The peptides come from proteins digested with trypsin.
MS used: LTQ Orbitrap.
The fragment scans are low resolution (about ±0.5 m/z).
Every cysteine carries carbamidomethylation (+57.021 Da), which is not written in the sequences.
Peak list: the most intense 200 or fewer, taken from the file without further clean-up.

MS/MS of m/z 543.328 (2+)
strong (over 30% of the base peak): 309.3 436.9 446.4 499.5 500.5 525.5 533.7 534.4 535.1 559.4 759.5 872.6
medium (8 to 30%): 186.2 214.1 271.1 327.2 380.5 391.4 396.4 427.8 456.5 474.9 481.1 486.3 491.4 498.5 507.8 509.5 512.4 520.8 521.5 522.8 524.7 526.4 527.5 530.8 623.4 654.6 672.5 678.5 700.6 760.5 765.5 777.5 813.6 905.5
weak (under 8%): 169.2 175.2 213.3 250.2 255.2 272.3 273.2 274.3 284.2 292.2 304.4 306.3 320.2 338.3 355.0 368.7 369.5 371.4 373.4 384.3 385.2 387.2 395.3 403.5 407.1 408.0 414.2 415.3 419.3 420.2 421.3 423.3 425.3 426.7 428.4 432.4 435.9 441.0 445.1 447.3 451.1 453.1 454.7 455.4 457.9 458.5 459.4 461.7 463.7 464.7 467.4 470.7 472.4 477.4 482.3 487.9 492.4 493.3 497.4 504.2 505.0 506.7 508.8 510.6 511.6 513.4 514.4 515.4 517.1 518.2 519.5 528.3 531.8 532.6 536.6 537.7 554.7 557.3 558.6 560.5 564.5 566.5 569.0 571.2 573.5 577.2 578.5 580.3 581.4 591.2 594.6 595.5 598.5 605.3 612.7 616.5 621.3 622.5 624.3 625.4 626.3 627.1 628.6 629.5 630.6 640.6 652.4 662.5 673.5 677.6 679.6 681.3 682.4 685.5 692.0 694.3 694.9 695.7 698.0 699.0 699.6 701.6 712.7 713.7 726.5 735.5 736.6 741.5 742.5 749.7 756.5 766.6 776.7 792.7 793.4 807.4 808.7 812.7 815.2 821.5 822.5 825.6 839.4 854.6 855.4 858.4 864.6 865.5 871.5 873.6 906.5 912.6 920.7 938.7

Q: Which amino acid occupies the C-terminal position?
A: Arginine, i.e. R.

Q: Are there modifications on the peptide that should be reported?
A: Modified: yes (a heavy SILAC label on R9).

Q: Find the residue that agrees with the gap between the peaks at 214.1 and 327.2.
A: The residue mass of leucine or isoleucine (L/I) is 113.1, which matches the gap of 113.1.

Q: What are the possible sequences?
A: NVLSLLHQR(+6)
Match probability: 0.99

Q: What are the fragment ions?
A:
186.2  a2
214.1  b2
309.3  y2
327.2  b3
380.5  y6(2+) or b7-H2O(2+)
396.4  b4-H2O
436.9  y7(2+)
446.4  y3
447.3  y3 iso1
486.3  y8(2+)
534.4  precursor-H2O(2+)
559.4  y4
560.5  y4 iso1
622.5  b6-H2O
623.4  b6-NH3
624.3  b6-NH3 iso1
672.5  y5
673.5  y5 iso1
759.5  y6
777.5  b7
872.6  y7
873.6  y7 iso1
905.5  b8
906.5  b8 iso1

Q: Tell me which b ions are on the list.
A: b2, b3, b7 and b8.

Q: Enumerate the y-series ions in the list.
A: y2, y3, y4, y5, y6, y7 and y8.